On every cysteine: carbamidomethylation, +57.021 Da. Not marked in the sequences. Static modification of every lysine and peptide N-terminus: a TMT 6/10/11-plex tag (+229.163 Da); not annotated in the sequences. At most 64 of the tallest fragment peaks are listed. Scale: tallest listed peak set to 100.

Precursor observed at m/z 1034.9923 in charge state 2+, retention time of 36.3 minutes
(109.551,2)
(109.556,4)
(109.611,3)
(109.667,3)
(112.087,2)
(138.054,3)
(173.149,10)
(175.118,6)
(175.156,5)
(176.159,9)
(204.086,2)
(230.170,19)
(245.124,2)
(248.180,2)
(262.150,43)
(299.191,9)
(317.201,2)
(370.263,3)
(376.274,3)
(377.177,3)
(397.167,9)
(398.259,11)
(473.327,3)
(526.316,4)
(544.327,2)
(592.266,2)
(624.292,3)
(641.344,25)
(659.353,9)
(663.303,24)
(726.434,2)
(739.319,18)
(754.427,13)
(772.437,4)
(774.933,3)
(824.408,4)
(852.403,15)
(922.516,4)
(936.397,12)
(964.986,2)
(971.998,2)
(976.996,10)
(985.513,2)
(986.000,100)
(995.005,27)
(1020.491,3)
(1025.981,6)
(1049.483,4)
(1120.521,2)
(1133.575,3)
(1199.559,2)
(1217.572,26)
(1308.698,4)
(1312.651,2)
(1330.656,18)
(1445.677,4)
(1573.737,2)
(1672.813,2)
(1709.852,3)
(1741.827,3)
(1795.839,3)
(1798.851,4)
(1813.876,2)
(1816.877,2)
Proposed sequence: S(ph)VQDLPAIGTDASQDSR, 99%
Calculated monoisotopic mass: 2067.9677 Da
Backbone bonds with an ion: 13 of 16
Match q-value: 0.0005
From protein: Mitogen-activated protein kinase kinase kinase 7 (map3k7, A0A8M3AT57)
Protein positions: 425-441
Organism: Danio rerio
Neutral mass: 2067.970 Da
Labelled peaks:
precursor-H3PO4^2 986.000
y2 262.150
y12 1217.572
b4-H3PO4 641.344
y6 663.303
tag ion 230.170
b4 739.319
y13 1330.656
b5 852.403
b5-H3PO4 754.427
y9 936.397
b2-H3PO4 398.259
b1 397.167
precursor-H2O^2 1025.981
y1 175.118
b11-H3PO4 1308.698
b7-H3PO4 922.516
b3-H3PO4 526.316
y14 1445.677
y10 1049.483
a5 824.408
b3 624.292
b8 1133.575
b7 1020.491
b15-H3PO4 1709.852
y3 377.177
y5 592.266
y11 1120.521
y15 1573.737
y16 1672.813
y12-H2O 1199.559
y13-H2O 1312.651
y2-NH3 245.124
immonium R-NH3 112.087

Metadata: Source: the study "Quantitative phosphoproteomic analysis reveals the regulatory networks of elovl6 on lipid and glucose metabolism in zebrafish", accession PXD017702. The sample was prepared from Danio rerio. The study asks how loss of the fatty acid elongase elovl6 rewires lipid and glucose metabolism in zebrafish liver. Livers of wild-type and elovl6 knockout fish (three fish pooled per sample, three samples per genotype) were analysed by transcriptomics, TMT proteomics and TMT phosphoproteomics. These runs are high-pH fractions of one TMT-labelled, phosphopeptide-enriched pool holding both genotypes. Digestion protease: trypsin. Acquired on Q Exactive Plus with HCD.